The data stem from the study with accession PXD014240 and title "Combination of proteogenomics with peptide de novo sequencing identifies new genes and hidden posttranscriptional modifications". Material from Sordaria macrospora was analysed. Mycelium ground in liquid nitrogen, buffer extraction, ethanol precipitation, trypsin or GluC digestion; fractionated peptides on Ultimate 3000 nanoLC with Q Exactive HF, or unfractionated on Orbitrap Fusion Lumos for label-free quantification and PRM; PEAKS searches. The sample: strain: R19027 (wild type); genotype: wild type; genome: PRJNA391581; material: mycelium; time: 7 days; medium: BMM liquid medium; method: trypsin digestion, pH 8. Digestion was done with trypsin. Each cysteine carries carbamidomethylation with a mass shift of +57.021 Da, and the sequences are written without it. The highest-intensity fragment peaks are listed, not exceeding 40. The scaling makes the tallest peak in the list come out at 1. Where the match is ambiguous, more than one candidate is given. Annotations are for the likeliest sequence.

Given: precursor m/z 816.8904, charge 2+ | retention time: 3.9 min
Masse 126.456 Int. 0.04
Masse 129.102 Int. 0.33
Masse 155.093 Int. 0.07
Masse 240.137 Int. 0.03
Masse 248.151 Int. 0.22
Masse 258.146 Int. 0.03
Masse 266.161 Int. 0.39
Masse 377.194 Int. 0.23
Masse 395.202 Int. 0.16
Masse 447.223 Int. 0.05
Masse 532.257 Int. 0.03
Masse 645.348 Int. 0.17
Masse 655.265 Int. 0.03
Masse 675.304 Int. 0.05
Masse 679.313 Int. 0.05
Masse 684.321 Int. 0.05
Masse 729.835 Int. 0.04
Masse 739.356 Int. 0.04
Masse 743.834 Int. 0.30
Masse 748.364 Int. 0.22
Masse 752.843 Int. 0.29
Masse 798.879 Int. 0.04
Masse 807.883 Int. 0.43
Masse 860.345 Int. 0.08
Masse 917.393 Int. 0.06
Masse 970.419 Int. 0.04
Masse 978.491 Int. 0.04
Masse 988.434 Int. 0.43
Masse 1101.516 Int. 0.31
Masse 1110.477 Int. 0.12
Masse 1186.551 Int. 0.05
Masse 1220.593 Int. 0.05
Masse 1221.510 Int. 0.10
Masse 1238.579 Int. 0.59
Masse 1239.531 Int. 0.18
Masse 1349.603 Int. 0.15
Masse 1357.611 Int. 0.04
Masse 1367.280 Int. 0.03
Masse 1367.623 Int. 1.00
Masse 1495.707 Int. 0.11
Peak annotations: 129.102 is y1-18; 248.151 is b2-18; 258.146 is y2-18; 266.161 is b2; 377.194 is b3-18; 395.202 is b3; 447.223 is y4; 532.257 is b4; 645.348 is b5; 655.265 is y6; 675.304 is y12-18^2; 679.313 is b12^2; 684.321 is y12^2; 739.356 is y13-18^2; 743.834 is b13^2; 748.364 is y13^2; 807.883 is precursor-18^2; 917.393 is y8; 970.419 is y9-18; 988.434 is y9; 1101.516 is y10; 1186.551 is b10; 1238.579 is y11; 1349.603 is y12-18; 1357.611 is b12; 1367.623 is y12; 1495.707 is y13
ID: HKEHIAVYGEGNEK with a sodium ion in place of a proton (+21.982 Da); the site is not settled (90%)
Species: Sordaria macrospora
Measured neutral mass: 1631.766 Da